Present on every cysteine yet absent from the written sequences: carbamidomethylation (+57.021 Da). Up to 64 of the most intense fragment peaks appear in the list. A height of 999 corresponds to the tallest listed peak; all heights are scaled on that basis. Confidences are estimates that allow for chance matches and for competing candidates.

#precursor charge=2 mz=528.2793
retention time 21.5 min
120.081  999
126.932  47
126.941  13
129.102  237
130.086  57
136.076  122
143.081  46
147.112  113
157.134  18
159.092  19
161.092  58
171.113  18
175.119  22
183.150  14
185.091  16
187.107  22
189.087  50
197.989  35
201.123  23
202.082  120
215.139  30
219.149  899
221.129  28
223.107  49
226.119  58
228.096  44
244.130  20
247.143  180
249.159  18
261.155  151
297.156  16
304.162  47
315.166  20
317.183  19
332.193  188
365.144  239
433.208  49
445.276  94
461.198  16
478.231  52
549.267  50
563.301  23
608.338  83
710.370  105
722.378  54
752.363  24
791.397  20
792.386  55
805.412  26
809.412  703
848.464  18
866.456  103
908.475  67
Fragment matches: {"147.112": "y1 +K", "261.155": "y2 +N", "332.193": "y3 +A", "445.276": "y4 +I", "608.338": "y5 +Y", "722.378": "y6 +N", "809.412": "y7 +S", "908.475": "y8 +V", "247.143": "b2 +FV", "129.102": "y1-H2O", "130.086": "y1-NH3", "244.130": "y2-NH3", "315.166": "y3-NH3", "791.397": "y7-H2O", "792.386": "y7-NH3", "219.149": "a2", "187.107": "internal-VS", "202.082": "internal-SN", "365.144": "internal-SNY", "478.231": "internal-SNYI", "120.081": "F immonium", "136.076": "Y immonium"}
Putative peptide: FVSNYIANK
Probability correct: 0.99
Formula: C49H74N12O14
Theoretical neutral mass: 1054.5447 Da
Precursor error: -0.7 ppm
Share of listed intensity explained: 80%
Protein's organism: Stylophora pistillata
Stretches of unproven order: none

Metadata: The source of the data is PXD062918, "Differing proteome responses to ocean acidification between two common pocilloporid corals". Sample origin: Stylophora pistillata. The study asks how two pocilloporid corals, Stylophora pistillata and Pocillopora damicornis, adjust their proteomes to ocean acidification. Colonies were kept for about two months in seawater at control (~480 ppm), moderate (~940 ppm) or high (~2800 ppm) pCO2, and whole-body tissue was analysed by label-free quantitative proteomics with three or more replicates per species and treatment. Conditions of this sample: material: whole body tissue; treatment: seawater pCO2 ~940 ppm; time: 62 days; medium: seawater at 28 C; method: Q Exactive HF, label-free. Proteins were cut into peptides with trypsin. The method of fragmentation was HCD.